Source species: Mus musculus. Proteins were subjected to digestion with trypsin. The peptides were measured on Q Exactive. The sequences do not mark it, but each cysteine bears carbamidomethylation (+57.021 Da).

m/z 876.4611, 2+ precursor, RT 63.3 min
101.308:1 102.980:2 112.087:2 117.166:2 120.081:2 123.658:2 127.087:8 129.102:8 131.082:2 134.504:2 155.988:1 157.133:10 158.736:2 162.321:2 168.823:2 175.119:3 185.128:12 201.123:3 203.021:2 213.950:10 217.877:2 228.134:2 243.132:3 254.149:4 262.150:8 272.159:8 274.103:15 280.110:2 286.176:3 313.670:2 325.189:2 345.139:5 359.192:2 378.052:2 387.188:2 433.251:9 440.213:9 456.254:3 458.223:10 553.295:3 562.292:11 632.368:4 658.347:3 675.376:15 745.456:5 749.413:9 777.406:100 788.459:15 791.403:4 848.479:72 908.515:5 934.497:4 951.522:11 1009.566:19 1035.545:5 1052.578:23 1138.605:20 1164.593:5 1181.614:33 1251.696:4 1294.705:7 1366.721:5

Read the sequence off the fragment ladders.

The neutral mass of the precursor (m/z 876.4611, 2+) is 1750.908 Da.

y series from the C-terminal end, starting value H2O + H+ (19.018):
y1 175.119: +156.101 = R
y2 262.150: +87.031 = S
y3 433.251: +171.101 = K(+43.01)
y4 562.292: +129.041 = E
y5 675.376: +113.084 = L/I
y6 788.459: +113.083 = L/I
y7 951.522: +163.063 = Y
y8 1052.578: +101.056 = T
y9 1181.614: +129.036 = E
y10 1294.705: +113.091 = L/I
Delta (MH+ - last y): 457.21 = a gap of unknown composition

b series, reading in from the N-terminus, initial value a proton (1.007):
b2 185.128: +184.121 = possibly A + L/I (order not shown)
b3 272.159: +87.031 = S
b ion 458.223: +186.064 = possibly W, or A + D, or E + G (order not shown)

These steps get as far as [184.121]S[186.064]LETYLLEK(+43.01)SR, leaving the gaps open. I and L are not distinguished.

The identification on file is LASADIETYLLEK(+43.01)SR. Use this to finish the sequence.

184.121 Da is LA, whose residues add up to 184.121.
186.064 Da is AD, whose residues add up to 186.064.
Total: 1750.910 Da calculated, 1750.908 Da from the precursor.

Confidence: probable, 90%
Identified fragments: 175.119: y1, 262.150: y2, 433.251: y3, 562.292: y4, 675.376: y5, 788.459: y6, 951.522: y7, 1052.578: y8, 1181.614: y9, 1294.705: y10, 185.128: b2, 272.159: b3, 458.223: b5, 658.347: y5-NH3, 934.497: y7-NH3, 1035.545: y8-NH3, 1164.593: y9-NH3, 254.149: b3-H2O, 325.189: b4-H2O, 440.213: b5-H2O, 553.295: b6-H2O, 157.133: a2, 274.103: internal SAD, 345.139: internal ASAD, 387.188: internal SADI, 112.087: R-NH3 immonium